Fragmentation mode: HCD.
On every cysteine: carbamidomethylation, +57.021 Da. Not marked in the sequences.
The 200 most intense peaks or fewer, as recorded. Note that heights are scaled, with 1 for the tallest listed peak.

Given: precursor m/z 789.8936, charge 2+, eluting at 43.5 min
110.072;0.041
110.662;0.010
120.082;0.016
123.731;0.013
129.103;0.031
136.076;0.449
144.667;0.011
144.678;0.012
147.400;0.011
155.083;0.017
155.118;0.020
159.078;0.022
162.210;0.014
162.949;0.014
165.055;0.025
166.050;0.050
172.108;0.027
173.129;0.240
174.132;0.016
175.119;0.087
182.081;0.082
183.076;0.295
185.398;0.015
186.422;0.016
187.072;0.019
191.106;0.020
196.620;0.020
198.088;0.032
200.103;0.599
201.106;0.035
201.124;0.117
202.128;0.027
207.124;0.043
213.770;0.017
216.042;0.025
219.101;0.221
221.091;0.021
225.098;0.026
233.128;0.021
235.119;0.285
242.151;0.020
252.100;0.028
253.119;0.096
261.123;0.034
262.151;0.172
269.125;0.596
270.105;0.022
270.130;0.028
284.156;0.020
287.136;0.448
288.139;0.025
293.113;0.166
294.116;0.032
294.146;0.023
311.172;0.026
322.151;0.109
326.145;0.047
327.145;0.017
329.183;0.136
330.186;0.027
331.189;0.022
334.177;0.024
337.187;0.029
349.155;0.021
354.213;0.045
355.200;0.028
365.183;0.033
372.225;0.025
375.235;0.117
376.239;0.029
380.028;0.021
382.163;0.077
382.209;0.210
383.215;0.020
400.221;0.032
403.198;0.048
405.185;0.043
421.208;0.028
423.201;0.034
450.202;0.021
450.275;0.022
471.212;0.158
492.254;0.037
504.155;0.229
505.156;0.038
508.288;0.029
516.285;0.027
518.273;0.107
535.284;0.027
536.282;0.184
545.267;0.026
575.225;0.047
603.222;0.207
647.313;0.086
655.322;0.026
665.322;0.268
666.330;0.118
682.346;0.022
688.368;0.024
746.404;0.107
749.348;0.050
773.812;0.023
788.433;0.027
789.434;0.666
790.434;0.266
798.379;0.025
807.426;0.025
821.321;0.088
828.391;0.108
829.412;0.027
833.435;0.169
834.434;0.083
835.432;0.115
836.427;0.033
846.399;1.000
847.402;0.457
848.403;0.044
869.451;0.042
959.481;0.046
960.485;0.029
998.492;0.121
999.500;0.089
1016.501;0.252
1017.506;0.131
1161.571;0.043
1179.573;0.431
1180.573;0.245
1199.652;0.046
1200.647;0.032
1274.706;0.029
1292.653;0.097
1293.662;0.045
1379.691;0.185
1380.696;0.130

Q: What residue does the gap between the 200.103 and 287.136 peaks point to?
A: Gap of 87.033 observed, consistent with residue mass 87.032 for serine (S).

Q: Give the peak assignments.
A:
y7 846.399
b2 200.103
b3-18 269.125
y7 isotope 847.402
Imm-Y 136.076
b3 287.136
y10 1179.573
b2-17 183.076
internal-PH 235.119
internal-PHSTLE 665.322
y9 1016.501
y10 isotope 1180.573
internal-SI-28 173.129
b4-18 382.209
y12 1379.691
internal-PHSTL 536.282
y2-18 293.113
internal-QSI 329.183
y9 isotope 1017.506
y12 isotope 1380.696
y9-18 998.492
internal-PHSTLE isotope 666.330
internal-SI 201.124
internal-PHS 322.151
y7-18 828.391
y11 1292.653
y9-18 isotope 999.500
y1 182.081
y6 749.348
internal-HST 326.145
y8 959.481
y11 isotope 1293.662
y7 2nd isotope 848.403
y10-18 1161.571
internal-PH-28 207.124
Imm-H 110.072
b2 isotope 201.106
internal-PHST 423.201
b4 400.221
y2-18 isotope 294.116
y8 isotope 960.485
internal-SIYG 421.208
b3-18 isotope 270.130
internal-QSI isotope 330.186
internal-SI isotope 202.128
a2 172.108
b5-18 545.267
internal-QSI-18 311.172
internal-HS 225.098
b3 isotope 288.139
a4 372.225
internal-IYG 334.177
b3-17 270.105
internal-YG 221.091
b4-18 isotope 383.215
internal-SI-28 isotope 174.132

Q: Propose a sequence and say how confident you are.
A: AQSIYGIPHSTLEY, very strong